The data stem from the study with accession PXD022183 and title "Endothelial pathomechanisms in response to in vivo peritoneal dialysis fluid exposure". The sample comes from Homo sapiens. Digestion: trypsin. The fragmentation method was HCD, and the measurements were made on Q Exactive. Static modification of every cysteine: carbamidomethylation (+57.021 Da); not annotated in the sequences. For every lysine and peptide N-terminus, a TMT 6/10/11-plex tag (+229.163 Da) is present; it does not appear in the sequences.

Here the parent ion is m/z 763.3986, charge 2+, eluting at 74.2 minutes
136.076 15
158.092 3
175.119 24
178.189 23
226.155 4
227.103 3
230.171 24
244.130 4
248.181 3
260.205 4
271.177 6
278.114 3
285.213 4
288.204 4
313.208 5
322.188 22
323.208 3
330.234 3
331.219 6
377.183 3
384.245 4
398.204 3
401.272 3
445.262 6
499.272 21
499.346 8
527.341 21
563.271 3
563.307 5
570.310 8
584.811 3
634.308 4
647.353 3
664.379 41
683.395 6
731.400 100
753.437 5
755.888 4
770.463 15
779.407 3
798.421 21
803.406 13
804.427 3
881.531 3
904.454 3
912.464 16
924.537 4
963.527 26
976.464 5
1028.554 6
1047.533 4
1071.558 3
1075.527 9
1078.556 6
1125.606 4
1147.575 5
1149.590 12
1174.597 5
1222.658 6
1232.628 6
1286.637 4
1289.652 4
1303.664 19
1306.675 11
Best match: M[Oxidation]ADALDNYVIR (prob. 0.99)
Modified residues: oxidation on M1
Chemical formula: C63[13C]4H109N16[15N]O21S
Calculated monoisotopic mass: 1524.7809 Da
Share of listed intensity explained: 59%
From protein: Propionyl-CoA carboxylase alpha chain, mitochondrial (PCCA, P05165)
Protein positions: 466-476
Species: Homo sapiens
Observed mass: 1524.783 Da
Order not shown by the fragments: Y8-V9
Assigned peaks: y(1) (175.119), y(2) (288.204), y(5) (664.379), y(6) (779.407), y(8) (963.527), y(9) (1078.556), y(10) (1149.590), b(3) (563.271), b(4) (634.308), b(7) (976.464), y(1)-17 (158.092), y(2)-17 (271.177), y(5)-17 (647.353), b(2)-64 (384.245), b(3)-64 (499.272), b(4)-64 (570.310), b(5)-64 (683.395), b(6)-64 (798.421), b(7)-64 (912.464), b(8)-64 (1075.527), b(9)-64 (1174.597), precursor-64(2+) (731.400), internal-NYV (377.183), Y immonium (136.076), whole tag (230.171)